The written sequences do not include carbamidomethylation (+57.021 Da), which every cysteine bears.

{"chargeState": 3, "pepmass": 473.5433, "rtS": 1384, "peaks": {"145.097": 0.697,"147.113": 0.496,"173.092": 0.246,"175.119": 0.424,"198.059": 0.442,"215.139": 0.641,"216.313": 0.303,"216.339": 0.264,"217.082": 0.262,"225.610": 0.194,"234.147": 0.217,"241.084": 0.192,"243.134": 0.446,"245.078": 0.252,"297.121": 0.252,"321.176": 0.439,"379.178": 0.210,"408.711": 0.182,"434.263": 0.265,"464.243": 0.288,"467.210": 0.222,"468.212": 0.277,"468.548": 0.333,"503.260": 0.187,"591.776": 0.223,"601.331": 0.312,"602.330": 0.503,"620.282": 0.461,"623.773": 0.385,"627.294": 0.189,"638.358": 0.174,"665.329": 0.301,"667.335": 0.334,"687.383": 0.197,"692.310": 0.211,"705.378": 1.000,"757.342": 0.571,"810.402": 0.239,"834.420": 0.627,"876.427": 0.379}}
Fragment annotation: 145.10 a2; 173.09 b2; 175.12 y1; 379.18 y6++; 620.28 y5; 623.77 y10++; 757.34 y6
Leading candidate: TANDM[+15.9949]IHAENMR
Probability correct: 0.90
Elemental formula: C55H91N19O21S2
Calculated mass: 1417.6078 Da
Intensity explained: 22%
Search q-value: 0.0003
Precursor neutral mass: 1417.608 Da
Residues the ladder does not order: T1-A2, N3-I6, A8-M11

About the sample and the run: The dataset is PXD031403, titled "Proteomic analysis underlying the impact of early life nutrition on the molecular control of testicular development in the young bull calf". The sample is from Bos taurus. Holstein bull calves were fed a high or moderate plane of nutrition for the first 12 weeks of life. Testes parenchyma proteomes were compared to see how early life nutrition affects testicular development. The sample: material: testes parenchyma. Proteins were digested with trypsin. The fragmentation method was HCD, and the measurements were made on Q Exactive.